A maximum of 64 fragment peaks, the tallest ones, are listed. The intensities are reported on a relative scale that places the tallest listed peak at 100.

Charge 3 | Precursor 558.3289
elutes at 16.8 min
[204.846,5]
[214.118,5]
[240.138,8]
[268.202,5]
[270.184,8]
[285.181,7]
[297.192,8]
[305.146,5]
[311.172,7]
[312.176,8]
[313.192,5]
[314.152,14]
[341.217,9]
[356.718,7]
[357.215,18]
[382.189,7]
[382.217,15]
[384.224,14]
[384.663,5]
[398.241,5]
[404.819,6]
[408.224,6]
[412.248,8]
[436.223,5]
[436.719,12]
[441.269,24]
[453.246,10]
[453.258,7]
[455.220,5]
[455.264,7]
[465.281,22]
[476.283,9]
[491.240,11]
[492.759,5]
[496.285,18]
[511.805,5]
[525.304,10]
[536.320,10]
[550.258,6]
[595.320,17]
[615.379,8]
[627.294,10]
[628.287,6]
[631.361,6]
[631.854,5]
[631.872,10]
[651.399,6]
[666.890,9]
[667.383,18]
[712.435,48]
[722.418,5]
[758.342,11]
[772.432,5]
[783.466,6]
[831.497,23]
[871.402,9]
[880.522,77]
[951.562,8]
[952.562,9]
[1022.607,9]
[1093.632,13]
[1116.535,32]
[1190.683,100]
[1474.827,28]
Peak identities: 214.118 (internal-AAA), 270.184 (b3), 297.192 (internal-PAK), 311.172 (internal-AAAP), 341.217 (b4), 356.718 (y7++), 398.241 (y4-H2O), 408.224 (internal-PAAAP), 412.248 (b5), 465.281 (b6-H2O), 476.283 (y10++), 511.805 (y11++), 525.304 (y18+++), 615.379 (y6), 631.361 (y14++), 666.890 (y15++), 712.435 (y7), 722.418 (b9), 783.466 (y8), 880.522 (y9), 951.562 (y10), 952.562 (y10 13C), 1022.607 (y11), 1093.632 (y12), 1190.683 (y13), 1474.827 (y17)
Hits:
- VVAAAAPAAAPAPAKPATK (99%)
Share of listed intensity explained: 52% | Bond coverage: 13 of 18 | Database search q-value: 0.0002 | Source protein: Stalk-specific protein X (stpX, A0A0H3C927) | Species: Caulobacter vibrioides | Measured neutral mass: 1671.965 Da | Cleavage: one end was not made by the enzyme

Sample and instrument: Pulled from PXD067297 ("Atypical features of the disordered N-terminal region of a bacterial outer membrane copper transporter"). The biological material was derived from Caulobacter vibrioides NA1000. The sample: strain: NA1000; medium: PYE. Protein cleavage by trypsin. Data were collected on timsTOF Pro.